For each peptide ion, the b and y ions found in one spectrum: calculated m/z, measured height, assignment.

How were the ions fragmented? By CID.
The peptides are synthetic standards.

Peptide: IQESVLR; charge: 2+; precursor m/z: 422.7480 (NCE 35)
- (175.119 2) [y1]
- (237.655 1) [y4^2]
- (242.150 39) [b2]
- (288.203 4) [y2]
- (302.177 1) [y5^2]
- (366.206 11) [y6^2]
- (371.193 9) [b3]
- (387.271 2) [y3]
- (458.225 1) [b4]
- (474.303 15) [y4]
- (557.293 1) [b5]
- (603.346 100) [y5]
- (670.377 1) [b6]
- (731.405 7) [y6]

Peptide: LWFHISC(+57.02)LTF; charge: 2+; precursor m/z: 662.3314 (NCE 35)
- (267.134 17) [y2]
- (300.171 4) [b2]
- (380.218 2) [y3]
- (439.215 1) [y7^2]
- (447.239 2) [b3]
- (472.726 3) [b7^2]
- (512.750 2) [y8^2]
- (529.268 10) [b8^2]
- (540.249 5) [y4]
- (579.792 100) [b9^2]
- (584.298 6) [b4]
- (605.789 1) [y9^2]
- (627.281 10) [y5]
- (697.382 8) [b5]
- (740.365 3) [y6]
- (784.414 6) [b6]
- (877.424 3) [y7]
- (944.445 6) [b7]
- (1024.492 5) [y8]
- (1057.529 32) [b8]
- (1158.576 11) [b9]
- (1210.571 1) [y9]

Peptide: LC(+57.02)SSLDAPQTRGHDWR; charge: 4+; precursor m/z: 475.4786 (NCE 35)
- (175.119 1) [y1]
- (181.103 1) [y2^2]
- (205.100 1) [y4^3]
- (224.107 1) [y5^3]
- (238.616 1) [y3^2]
- (274.122 7) [b2]
- (276.140 1) [y6^3]
- (307.146 1) [y4^2]
- (309.823 1) [y7^3]
- (335.656 1) [y5^2]
- (352.509 1) [y8^3]
- (361.154 8) [b3]
- (361.198 8) [y2]
- (384.860 39) [y9^3]
- (408.539 100) [y10^3]
- (413.707 1) [y6^2]
- (446.881 7) [y11^3]
- (448.186 8) [b4]
- (464.231 4) [y7^2]
- (484.576 3) [y12^3]
- (513.572 6) [b14^3]
- (513.587 6) [y13^3]
- (528.260 5) [y8^2]
- (542.597 22) [y14^3]
- (561.270 2) [b5]
- (576.786 34) [y9^2]
- (595.941 16) [y15^3]
- (612.305 6) [y10^2]
- (613.284 3) [y4]
- (615.301 1) [b11^2]
- (669.819 11) [y11^2]
- (670.306 11) [y5]
- (676.297 19) [b6]
- (712.341 1) [b13^2]
- (726.361 4) [y12^2]
- (747.334 2) [b7]
- (769.854 1) [b14^2]
- (769.877 1) [y13^2]
- (813.393 1) [y14^2]
- (927.454 1) [y7]
- (972.445 1) [b9]

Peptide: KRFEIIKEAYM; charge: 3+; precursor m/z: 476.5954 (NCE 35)
- (143.105 8) [b2^2]
- (150.058 9) [y1]
- (216.640 1) [b3^2]
- (281.161 1) [b4^2]
- (285.203 17) [b2]
- (313.122 6) [y2]
- (321.152 2) [y5^2]
- (337.703 4) [b5^2]
- (377.694 1) [y6^2]
- (384.159 7) [y3]
- (394.245 28) [b6^2]
- (432.272 9) [b3]
- (434.236 11) [y7^2]
- (458.292 17) [b7^2]
- (498.757 1) [y8^2]
- (513.201 2) [y4]
- (558.332 8) [b9^2]
- (561.314 2) [b4]
- (572.291 1) [y9^2]
- (639.864 78) [b10^2]
- (641.296 7) [y5]
- (650.342 80) [y10^2]
- (674.398 4) [b5]
- (754.380 5) [y6]
- (787.482 100) [b6]
- (867.464 1) [y7]
- (915.577 1) [b7]
- (1044.620 1) [b8]
- (1143.575 1) [y9]

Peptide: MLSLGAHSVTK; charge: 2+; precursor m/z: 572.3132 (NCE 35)
- (245.132 13) [b2]
- (248.160 5) [y2]
- (286.164 4) [y5^2]
- (332.164 24) [b3]
- (347.229 3) [y3]
- (350.193 4) [y7^2]
- (399.202 10) [b8^2]
- (434.261 13) [y4]
- (445.248 7) [b4]
- (450.251 46) [y9^2]
- (499.260 7) [b10^2]
- (502.269 3) [b5]
- (506.793 21) [y10^2]
- (642.357 15) [y6]
- (699.378 100) [y7]
- (710.365 9) [b7]
- (797.397 4) [b8]
- (812.462 21) [y8]
- (896.466 7) [b9]
- (899.495 47) [y9]
- (997.514 16) [b10]
- (1012.579 3) [y10]

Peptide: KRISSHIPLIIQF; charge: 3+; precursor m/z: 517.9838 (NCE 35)
- (166.086 13) [y1]
- (243.163 1) [b4^2]
- (285.203 1) [b2]
- (294.145 7) [y2]
- (355.209 1) [b6^2]
- (398.287 2) [b3]
- (407.229 5) [y3]
- (411.751 6) [b7^2]
- (460.277 2) [b8^2]
- (485.319 1) [b4]
- (520.313 1) [y4]
- (534.316 1) [y9^2]
- (572.352 1) [b5]
- (573.361 34) [b10^2]
- (629.903 45) [b11^2]
- (633.397 1) [y5]
- (634.374 1) [y11^2]
- (693.933 100) [b12^2]
- (709.410 1) [b6]
- (712.425 1) [y12^2]
- (730.450 2) [y6]
- (822.494 1) [b7]
- (843.534 1) [y7]
- (919.547 1) [b8]
- (1032.631 1) [b9]
- (1145.715 1) [b10]